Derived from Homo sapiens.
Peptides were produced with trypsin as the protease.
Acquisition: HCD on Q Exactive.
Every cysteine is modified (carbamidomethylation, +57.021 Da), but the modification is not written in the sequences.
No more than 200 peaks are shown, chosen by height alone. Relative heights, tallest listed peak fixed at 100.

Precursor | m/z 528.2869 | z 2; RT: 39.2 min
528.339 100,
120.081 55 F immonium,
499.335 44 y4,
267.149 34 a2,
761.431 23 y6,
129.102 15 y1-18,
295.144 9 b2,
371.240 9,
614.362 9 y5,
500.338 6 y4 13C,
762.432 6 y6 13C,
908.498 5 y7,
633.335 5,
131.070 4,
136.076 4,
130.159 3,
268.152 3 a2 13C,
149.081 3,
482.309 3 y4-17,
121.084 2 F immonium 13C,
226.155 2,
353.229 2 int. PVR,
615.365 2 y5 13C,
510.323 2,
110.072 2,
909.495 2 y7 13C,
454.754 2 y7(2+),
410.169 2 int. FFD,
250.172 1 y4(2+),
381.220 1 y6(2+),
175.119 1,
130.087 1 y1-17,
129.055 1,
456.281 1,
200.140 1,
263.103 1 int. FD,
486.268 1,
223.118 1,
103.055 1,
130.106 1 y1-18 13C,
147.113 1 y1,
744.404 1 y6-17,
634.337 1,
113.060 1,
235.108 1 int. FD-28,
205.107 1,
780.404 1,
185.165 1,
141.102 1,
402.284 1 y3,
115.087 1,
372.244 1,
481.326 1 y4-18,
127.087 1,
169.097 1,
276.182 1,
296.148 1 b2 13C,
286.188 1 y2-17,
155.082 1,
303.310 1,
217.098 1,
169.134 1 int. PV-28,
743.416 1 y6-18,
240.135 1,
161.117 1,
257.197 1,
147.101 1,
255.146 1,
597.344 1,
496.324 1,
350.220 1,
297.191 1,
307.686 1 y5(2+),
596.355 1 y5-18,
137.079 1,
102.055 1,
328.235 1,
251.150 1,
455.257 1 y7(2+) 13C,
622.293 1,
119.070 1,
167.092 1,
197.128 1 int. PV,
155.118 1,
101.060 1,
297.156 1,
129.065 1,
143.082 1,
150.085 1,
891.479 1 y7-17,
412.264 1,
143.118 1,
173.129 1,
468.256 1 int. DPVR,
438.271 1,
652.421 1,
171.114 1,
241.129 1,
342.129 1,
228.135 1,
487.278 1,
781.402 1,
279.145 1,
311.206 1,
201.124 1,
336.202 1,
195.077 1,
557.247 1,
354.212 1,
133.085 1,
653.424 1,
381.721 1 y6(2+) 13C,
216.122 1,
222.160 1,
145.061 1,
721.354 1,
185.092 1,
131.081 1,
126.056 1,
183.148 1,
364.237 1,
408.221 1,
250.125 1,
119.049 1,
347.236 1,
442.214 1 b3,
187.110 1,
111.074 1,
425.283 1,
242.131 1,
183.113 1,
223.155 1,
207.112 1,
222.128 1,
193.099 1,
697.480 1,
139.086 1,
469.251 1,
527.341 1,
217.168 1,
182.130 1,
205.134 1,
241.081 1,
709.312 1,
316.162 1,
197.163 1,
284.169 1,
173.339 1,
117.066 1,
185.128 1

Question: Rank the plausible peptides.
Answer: FFFDPVRK - secure

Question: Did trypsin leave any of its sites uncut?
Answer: 1: after R7.

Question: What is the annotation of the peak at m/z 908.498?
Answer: Peak m/z 908.498 -> y7: the last 7 residues (FFDPVRK), charge 1+.

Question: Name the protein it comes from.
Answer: Lymphoid-specific helicase (HELLS, Q9NRZ9), residues 197 to 204.

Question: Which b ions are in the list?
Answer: b2 and b3.